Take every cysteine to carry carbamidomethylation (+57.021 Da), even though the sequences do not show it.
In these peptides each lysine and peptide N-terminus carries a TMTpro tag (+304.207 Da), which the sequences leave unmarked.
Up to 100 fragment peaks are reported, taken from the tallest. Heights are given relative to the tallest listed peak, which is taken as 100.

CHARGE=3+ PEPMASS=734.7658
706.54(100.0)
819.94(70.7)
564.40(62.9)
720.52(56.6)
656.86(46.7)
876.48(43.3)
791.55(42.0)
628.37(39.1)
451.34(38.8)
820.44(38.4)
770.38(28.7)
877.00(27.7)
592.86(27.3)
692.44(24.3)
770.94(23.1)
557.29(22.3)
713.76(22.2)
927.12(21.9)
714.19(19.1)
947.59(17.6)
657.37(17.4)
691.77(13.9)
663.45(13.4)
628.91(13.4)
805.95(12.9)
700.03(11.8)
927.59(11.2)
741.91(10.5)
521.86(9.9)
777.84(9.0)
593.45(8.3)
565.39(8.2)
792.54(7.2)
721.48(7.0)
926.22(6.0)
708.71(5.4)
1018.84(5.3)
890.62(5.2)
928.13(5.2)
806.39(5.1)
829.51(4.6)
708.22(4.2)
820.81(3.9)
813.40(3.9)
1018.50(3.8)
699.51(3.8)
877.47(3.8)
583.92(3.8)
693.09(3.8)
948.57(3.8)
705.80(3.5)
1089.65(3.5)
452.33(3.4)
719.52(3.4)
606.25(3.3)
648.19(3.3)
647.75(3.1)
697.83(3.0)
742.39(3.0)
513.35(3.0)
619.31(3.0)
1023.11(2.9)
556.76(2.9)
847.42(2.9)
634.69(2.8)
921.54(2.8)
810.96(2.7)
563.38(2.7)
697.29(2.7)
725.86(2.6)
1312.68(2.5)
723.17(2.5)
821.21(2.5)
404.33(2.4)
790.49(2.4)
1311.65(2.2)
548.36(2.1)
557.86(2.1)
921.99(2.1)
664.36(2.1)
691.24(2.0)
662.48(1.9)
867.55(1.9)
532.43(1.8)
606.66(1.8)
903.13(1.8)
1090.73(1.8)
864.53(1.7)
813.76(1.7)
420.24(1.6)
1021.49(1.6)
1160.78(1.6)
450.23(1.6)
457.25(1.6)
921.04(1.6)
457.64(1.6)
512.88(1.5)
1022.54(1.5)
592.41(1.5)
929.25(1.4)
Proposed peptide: SNIGHTQAAAGVAGVIK (0.65); alternatively SNLGHTQAAAGVAGVIK (0.30)
Mass alone cannot separate the I and L versions.
Measured neutral mass: 2201.276 Da
Assigned peaks (best match):
mz,ion
451.34,y1
452.33,y1 iso1
521.86,b7++
557.29,b8++
564.40,y2
565.39,y2 iso1
592.86,b9++
628.37,b10++
656.86,b11++
663.45,y3
664.36,y3 iso1
706.54,b12++
720.52,y4
721.48,y4 iso1
741.91,b13++
770.38,b14++
791.55,y5
813.40,b5
819.94,b15++
876.48,b16++
890.62,y6
947.59,y7
948.57,y7 iso1
1089.65,y9
1090.73,y9 iso1
1160.78,y10
1312.68,b11

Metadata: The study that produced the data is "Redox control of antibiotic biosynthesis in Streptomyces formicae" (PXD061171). The material is from Streptomyces formicae. Conditions of this sample: material: whole-cell biomass; medium: SFM agar; time: 5 days growth. The protease used was trypsin. Mass spectrometer Orbitrap Eclipse, fragmentation CID. Fragment masses are of low resolution, good to about 0.5 m/z.